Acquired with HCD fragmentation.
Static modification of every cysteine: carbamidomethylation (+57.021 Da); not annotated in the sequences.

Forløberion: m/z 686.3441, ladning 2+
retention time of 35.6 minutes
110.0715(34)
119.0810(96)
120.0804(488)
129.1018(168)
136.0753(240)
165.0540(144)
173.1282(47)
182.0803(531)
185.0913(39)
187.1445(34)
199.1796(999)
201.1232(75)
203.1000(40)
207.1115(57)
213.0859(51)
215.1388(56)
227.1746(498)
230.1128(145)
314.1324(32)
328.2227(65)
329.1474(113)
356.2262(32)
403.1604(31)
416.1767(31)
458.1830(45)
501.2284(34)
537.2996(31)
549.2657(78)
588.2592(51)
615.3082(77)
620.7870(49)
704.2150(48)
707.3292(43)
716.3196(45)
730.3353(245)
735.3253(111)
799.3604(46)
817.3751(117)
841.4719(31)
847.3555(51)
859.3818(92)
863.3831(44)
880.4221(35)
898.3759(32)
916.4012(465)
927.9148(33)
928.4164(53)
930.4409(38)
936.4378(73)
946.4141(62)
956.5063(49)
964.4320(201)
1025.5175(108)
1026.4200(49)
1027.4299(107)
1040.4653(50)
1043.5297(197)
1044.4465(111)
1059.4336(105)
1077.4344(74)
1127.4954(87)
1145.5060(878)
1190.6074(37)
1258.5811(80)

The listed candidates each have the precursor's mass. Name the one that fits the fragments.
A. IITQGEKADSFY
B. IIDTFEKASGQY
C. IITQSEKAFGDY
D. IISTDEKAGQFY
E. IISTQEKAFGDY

A (IITQGEKADSFY). Matched ions (b and y): 15 for A, 5 for B, 8 for C, 7 for D and 5 for E.

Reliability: almost certain
Matched peaks: y1 (182.08), y2 (329.15), y3 (416.18), y6 (730.34), y7 (859.38), y8 (916.40), y9 (1044.45), y10 (1145.51), y11 (1258.58), b2 (227.17), b3 (328.22), b8 (841.47), b9 (956.51), b10 (1043.53), b11 (1190.61), y9-17 (1027.43), y10-18 (1127.50), y11-18(2+) (620.79), b10-18 (1025.52), a2 (199.18), internal-IT-28 (187.14), internal-IT (215.14), internal-TQ (230.11), F immonium (120.08), Y immonium (136.08)